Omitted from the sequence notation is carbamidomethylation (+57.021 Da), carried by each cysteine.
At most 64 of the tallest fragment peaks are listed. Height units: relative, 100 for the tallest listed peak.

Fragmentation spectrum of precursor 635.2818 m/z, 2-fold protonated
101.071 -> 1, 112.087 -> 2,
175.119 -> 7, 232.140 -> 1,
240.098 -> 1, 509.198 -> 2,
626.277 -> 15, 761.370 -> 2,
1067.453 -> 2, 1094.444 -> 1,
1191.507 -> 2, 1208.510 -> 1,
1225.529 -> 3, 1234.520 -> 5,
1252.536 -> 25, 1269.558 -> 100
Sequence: QQTEWQSGQR and a sodium ion in place of a proton (+21.982 Da), position not fixed by the fragments
Estimated probability: 40%
Matched peaks: a1 101.071; imm(R-NH3) 112.087; y1 175.119; b2-NH3 240.098; b4 509.198; parent-H2O++ 626.277; y6 761.370; parent 1269.558

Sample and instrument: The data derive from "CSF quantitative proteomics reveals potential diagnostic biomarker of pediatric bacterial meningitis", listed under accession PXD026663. The sample is from Homo sapiens. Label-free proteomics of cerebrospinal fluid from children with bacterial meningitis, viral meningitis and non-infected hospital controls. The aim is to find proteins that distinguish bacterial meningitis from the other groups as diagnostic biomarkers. CSF 50 ul, RapigestSF denaturation, DTT reduction, IAM alkylation, overnight trypsin digestion, desalting; nanoLC (EASY-nLC 1000) Q Exactive Plus, 120 min gradient, DDA HCD. The sample: material: cerebrospinal fluid. The peptides result from digestion with trypsin. Charge deconvolution was applied to those fragments whose charge was readable.